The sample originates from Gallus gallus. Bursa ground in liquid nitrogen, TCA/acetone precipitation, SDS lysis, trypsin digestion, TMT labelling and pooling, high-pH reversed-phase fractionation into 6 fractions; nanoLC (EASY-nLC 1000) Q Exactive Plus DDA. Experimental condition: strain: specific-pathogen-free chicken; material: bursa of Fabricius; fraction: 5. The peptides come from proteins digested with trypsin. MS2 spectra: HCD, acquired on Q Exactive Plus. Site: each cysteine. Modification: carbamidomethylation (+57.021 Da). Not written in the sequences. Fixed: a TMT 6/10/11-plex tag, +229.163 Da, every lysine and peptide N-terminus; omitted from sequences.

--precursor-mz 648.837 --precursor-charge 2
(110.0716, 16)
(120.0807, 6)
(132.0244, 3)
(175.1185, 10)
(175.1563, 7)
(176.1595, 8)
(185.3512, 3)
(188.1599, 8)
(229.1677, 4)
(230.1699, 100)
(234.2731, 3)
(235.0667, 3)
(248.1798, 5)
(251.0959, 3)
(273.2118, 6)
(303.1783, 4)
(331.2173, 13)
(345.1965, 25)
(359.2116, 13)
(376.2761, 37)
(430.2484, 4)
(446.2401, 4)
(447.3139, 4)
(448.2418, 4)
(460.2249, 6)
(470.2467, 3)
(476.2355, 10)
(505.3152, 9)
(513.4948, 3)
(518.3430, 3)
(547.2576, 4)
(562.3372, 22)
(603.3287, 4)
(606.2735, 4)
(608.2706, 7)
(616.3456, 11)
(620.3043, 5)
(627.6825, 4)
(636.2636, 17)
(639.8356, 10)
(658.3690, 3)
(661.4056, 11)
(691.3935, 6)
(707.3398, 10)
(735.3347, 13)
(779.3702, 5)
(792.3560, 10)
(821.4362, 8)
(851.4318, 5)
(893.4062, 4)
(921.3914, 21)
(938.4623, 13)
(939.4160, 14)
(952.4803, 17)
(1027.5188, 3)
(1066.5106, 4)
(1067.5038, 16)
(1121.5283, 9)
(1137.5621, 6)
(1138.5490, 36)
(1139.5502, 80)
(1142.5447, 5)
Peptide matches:
1) DMCVGEK | near certain
PTMs: only the fixed ones; Elemental formula: C48[13C]8H95N11[15N]2O17S2; Share of listed intensity explained: 47%; Backbone bonds with an ion: 6 of 6; Protein's organism: Gallus gallus
Assignments: y1 376.2761; y2 505.3152; y3 562.3372; y4 661.4056; y5 821.4362; y6 952.4803; b1 345.1965; b2 476.2355; b3 636.2636; b4 735.3347; b5 792.3560; b6 921.3914; a2 448.2418; a3 608.2706; a4 707.3398; a6 893.4062; precursor-H2O(2+) 639.8356; cleaved tag 230.1699